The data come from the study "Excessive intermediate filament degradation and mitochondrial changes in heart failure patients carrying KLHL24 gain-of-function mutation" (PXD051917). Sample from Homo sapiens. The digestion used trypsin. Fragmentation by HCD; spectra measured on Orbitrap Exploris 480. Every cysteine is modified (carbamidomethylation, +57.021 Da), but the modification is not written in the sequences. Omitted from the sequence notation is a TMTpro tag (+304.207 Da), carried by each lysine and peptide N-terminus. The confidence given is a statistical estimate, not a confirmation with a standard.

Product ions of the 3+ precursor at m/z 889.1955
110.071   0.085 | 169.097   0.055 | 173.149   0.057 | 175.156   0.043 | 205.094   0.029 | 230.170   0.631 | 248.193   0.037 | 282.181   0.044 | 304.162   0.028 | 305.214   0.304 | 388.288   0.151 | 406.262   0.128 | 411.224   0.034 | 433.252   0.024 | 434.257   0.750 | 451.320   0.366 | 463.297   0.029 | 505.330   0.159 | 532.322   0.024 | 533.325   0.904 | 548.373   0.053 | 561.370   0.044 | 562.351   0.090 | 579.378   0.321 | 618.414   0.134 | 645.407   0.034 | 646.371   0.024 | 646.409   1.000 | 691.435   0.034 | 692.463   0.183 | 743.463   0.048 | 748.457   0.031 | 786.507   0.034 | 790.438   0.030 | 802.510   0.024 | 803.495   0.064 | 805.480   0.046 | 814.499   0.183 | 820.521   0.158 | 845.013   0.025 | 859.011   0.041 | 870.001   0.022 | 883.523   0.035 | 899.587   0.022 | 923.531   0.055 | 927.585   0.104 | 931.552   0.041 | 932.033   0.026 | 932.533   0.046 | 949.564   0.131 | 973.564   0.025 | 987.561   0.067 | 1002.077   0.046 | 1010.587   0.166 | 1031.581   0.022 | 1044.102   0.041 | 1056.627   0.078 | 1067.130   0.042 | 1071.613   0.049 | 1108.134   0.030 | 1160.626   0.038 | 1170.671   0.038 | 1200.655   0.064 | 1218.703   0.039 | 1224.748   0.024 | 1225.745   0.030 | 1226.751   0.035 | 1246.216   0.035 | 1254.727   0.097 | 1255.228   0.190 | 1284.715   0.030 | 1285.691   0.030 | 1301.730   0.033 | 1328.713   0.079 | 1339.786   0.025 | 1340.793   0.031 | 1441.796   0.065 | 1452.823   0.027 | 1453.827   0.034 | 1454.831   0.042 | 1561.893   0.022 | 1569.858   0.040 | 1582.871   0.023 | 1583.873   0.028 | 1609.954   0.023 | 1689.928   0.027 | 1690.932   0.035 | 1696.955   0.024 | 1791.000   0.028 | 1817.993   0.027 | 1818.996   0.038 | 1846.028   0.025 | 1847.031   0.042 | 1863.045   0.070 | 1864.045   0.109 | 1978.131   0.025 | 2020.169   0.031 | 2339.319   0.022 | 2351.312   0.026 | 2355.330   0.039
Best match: EVLPALENNKEQIQK (prob. 99%)
Mods: only the fixed ones
Chemical formula: C100[13C]21H204N24[15N]6O35
Precursor error: +0.6 ppm
Explained intensity: 68%
Backbone bonds with an ion: 14 of 14
From protein: Prefoldin subunit 2 (PFDN2, Q9UHV9)
Protein positions: 85-99
Organism: Homo sapiens
Measured neutral mass: 2664.565 Da
Residues the ladder does not order: none
Peak assignments:
| m/z | ion |
|---|---|
| 451.320 | y1+ |
| 579.378 | y2+ |
| 692.463 | y3+ |
| 820.521 | y4+ |
| 949.564 | y5+ |
| 691.435 | y6++ |
| 748.457 | y7++ |
| 1609.954 | y8+ |
| 805.480 | y8++ |
| 870.001 | y9++ |
| 2020.169 | y12+ |
| 1010.587 | y12++ |
| 1067.130 | y13++ |
| 434.257 | b1+ |
| 533.325 | b2+ |
| 646.409 | b3+ |
| 743.463 | b4+ |
| 814.499 | b5+ |
| 927.585 | b6+ |
| 1056.627 | b7+ |
| 1170.671 | b8+ |
| 1284.715 | b9+ |
| 859.011 | b10++ |
| 923.531 | b11++ |
| 987.561 | b12++ |
| 1044.102 | b13++ |
| 1108.134 | b14++ |
| 561.370 | y2-H2O+ |
| 562.351 | y2-NH3+ |
| 802.510 | y4-H2O+ |
| 803.495 | y4-NH3+ |
| 931.552 | y5-H2O+ |
| 932.533 | y5-NH3+ |
| 1002.077 | y12-NH3++ |
| 406.262 | a1+ |
| 505.330 | a2+ |
| 618.414 | a3+ |
| 786.507 | a5+ |
| 899.587 | a6+ |
| 883.523 | parent-NH3+++ |
| 169.097 | internal-PA |
| 282.181 | internal-LPA |
| 411.224 | internal-PALE |
| 790.438 | internal-ENNK |
| 305.214 | intact tag |